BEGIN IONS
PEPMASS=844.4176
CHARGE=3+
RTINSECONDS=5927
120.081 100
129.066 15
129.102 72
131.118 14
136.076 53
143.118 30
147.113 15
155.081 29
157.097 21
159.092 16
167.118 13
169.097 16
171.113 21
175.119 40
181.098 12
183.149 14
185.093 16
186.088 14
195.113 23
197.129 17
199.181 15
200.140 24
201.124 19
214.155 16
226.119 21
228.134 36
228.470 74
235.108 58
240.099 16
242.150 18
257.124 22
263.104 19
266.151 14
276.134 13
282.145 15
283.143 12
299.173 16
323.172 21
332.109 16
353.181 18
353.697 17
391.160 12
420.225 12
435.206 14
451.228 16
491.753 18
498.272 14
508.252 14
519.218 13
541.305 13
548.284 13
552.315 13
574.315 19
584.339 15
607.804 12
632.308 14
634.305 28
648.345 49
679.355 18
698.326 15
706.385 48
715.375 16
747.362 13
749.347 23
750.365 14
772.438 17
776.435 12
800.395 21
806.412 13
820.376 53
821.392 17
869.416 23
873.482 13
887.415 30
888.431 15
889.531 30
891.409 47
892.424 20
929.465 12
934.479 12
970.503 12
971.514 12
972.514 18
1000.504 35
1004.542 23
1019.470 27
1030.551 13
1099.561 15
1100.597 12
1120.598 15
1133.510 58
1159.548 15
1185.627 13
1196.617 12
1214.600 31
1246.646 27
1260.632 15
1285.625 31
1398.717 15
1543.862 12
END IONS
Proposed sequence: ERESLNASIVDAINQAADCWGIR
Probability: 0.99
Not ruled out: -
PTMs: none | Precursor error: +3.0 ppm | Share of listed intensity explained: 26% | Bond coverage: 14 of 22 | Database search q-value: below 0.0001 | Protein match: Stomatin-like protein 2, mitochondrial (STOML2, Q9UJZ1) | Taxon: Homo sapiens | Stretches of unproven order: E1-A7, W20-I22
Ion assignments: [(159.092, "immonium W"), (175.119, "y1"), (266.151, "y4^2"), (299.173, "int(LNA)"), (435.206, "b8-18^2"), (491.753, "b9-18^2"), (607.804, "b11^2"), (634.305, "y5"), (749.347, "y6"), (800.395, "b7"), (820.376, "y7"), (869.416, "b8-18"), (887.415, "b8"), (891.409, "y8"), (972.514, "a9"), (1000.504, "b9"), (1019.470, "y9"), (1099.561, "b10"), (1133.510, "y10"), (1214.600, "b11"), (1285.625, "b12"), (1398.717, "b13")]

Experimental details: The sample comes from Homo sapiens. For digestion, trypsin was used. Mass spectrometer: Orbitrap Exploris 480. Fragmentation method: HCD.